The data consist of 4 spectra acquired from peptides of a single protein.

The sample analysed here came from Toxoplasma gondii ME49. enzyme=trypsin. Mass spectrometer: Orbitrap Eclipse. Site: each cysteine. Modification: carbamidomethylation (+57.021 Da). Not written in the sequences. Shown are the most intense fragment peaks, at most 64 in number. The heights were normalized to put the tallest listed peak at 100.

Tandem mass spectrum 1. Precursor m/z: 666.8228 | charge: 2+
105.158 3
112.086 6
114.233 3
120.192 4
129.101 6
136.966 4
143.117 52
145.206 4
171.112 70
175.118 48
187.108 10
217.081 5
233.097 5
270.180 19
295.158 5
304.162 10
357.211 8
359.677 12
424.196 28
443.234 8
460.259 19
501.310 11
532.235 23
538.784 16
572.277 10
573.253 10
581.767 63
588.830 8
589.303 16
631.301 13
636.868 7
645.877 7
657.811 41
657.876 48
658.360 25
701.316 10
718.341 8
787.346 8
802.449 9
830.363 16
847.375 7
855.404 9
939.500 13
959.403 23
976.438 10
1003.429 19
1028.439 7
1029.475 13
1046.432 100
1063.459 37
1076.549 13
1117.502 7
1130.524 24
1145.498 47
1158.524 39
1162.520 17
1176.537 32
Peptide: AVVSEEEERER (99%)
Ions assigned: 112.086 [imm R-NH3] | 143.117 [a(2)+] | 171.112 [b(2)+] | 175.118 [y(1)+] | 187.108 [int VS] | 217.081 [int SE] | 270.180 [b(3)+] | 304.162 [y(2)+] | 357.211 [b(4)+] | 359.677 [y(5)++] | 424.196 [y(6)++] | 443.234 [y(3)-NH3+] | 460.259 [y(3)+] | 532.235 [y(8)++] | 572.277 [y(4)-NH3+] | 573.253 [y(9)-NH3++] | 581.767 [y(9)++] | 589.303 [y(4)+] | 631.301 [y(10)++] | 657.811 [precursor-H2O++] | 701.316 [y(5)-NH3+] | 718.341 [y(5)+] | 830.363 [y(6)-NH3+] | 959.403 [y(7)-NH3+] | 976.438 [y(7)+] | 1029.475 [b(9)+] | 1046.432 [y(8)-NH3+] | 1063.459 [y(8)+] | 1130.524 [a(10)+] | 1145.498 [y(9)-NH3+] | 1158.524 [b(10)+] | 1162.520 [y(9)+]

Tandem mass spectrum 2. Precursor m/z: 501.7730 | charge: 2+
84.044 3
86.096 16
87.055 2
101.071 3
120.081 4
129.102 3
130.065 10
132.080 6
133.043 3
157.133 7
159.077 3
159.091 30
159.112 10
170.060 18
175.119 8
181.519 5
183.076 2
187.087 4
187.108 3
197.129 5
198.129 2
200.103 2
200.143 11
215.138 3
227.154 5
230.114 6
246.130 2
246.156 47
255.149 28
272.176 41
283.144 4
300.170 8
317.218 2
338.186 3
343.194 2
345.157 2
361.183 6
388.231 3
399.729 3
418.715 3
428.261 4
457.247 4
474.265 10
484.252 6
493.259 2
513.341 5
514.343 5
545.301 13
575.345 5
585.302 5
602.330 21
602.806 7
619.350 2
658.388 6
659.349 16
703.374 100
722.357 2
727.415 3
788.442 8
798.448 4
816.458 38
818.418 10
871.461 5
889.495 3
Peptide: WLTQLDAR (99%)
Ions assigned: 84.044 [imm Q-NH3] | 86.096 [imm L/I] | 101.071 [imm Q] | 159.091 [imm W] | 175.119 [y(1)+] | 197.129 [int LT-H2O] | 215.138 [int LT] | 230.114 [int TQ] | 246.156 [y(2)+] | 272.176 [a(2)+] | 300.170 [b(2)+] | 361.183 [y(3)+] | 399.729 [y(7)-H2O++] | 474.265 [y(4)+] | 493.259 [precursor-NH3++] | 585.302 [y(5)-NH3+] | 602.330 [y(5)+] | 703.374 [y(6)+] | 798.448 [y(7)-H2O+] | 816.458 [y(7)+]

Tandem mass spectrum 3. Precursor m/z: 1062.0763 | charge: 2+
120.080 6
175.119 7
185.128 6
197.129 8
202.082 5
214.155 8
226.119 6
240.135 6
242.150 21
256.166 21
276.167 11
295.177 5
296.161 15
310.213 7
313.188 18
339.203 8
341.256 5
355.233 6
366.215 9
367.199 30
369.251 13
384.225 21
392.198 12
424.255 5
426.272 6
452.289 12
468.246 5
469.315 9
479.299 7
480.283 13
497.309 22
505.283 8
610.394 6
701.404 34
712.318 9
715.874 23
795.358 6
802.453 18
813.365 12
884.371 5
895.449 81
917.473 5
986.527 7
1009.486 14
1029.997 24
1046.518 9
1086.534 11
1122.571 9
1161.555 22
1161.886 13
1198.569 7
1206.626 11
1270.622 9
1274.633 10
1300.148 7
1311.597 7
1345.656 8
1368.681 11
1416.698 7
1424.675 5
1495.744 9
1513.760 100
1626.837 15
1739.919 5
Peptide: QLAALLPAAIDEDTPVINMK (99%)
Ions assigned: 185.128 [int LA] | 197.129 [int PV] | 214.155 [a(2)+] | 240.135 [int PAA] | 242.150 [b(2)+] | 256.166 [int LAA] | 295.177 [b(3)-H2O+] | 296.161 [b(3)-NH3+] | 310.213 [int PVI] | 313.188 [b(3)+] | 366.215 [b(4)-H2O+] | 367.199 [b(4)-NH3+] | 369.251 [int LAAL] | 384.225 [b(4)+] | 392.198 [y(3)+] | 424.255 [int PVIN] | 468.246 [int PAAID] | 469.315 [a(5)+] | 479.299 [b(5)-H2O+] | 480.283 [b(5)-NH3+] | 497.309 [b(5)+] | 505.283 [y(4)+] | 610.394 [b(6)+] | 701.404 [y(6)+] | 802.453 [y(7)+] | 917.473 [y(8)+] | 1046.518 [y(9)+] | 1161.555 [y(10)+] | 1274.633 [y(11)+] | 1345.656 [y(12)+] | 1416.698 [y(13)+] | 1495.744 [y(14)-H2O+] | 1513.760 [y(14)+] | 1626.837 [y(15)+] | 1739.919 [y(16)+]

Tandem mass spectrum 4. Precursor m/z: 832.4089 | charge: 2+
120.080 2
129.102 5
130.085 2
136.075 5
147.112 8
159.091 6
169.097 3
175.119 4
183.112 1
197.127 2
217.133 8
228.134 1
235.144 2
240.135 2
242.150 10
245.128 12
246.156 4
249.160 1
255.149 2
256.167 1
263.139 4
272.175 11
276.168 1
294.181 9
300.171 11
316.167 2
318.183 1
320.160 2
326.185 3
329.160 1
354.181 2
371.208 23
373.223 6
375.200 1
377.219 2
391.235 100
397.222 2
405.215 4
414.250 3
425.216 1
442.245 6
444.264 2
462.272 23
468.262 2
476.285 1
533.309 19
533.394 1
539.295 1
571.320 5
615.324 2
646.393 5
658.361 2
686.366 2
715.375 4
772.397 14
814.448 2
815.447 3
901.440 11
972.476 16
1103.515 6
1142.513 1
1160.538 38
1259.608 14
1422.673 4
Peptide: GAIYVGMAEGGSPVEAR (99%)
Ions assigned: 136.075 [imm Y] | 175.119 [y(1)+] | 242.150 [b(3)+] | 246.156 [y(2)+] | 320.160 [int YVG] | 375.200 [y(3)+] | 377.219 [a(4)+] | 405.215 [b(4)+] | 571.320 [y(5)+] | 658.361 [y(6)+] | 715.375 [y(7)+] | 772.397 [y(8)+] | 901.440 [y(9)+] | 972.476 [y(10)+] | 1103.515 [y(11)+] | 1160.538 [y(12)+] | 1259.608 [y(13)+] | 1422.673 [y(14)+]

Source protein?
C2H2-type domain-containing protein (TGME49_293630, A0A125YPX6).

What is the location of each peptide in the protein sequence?
AVVSEEEERER (83-93), GAIYVGMAEGGSPVEAR (291-307), WLTQLDAR (557-564), QLAALLPAAIDEDTPVINMK (574-593).

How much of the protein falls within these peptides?
Sequence coverage: 56/811 residues, 7%.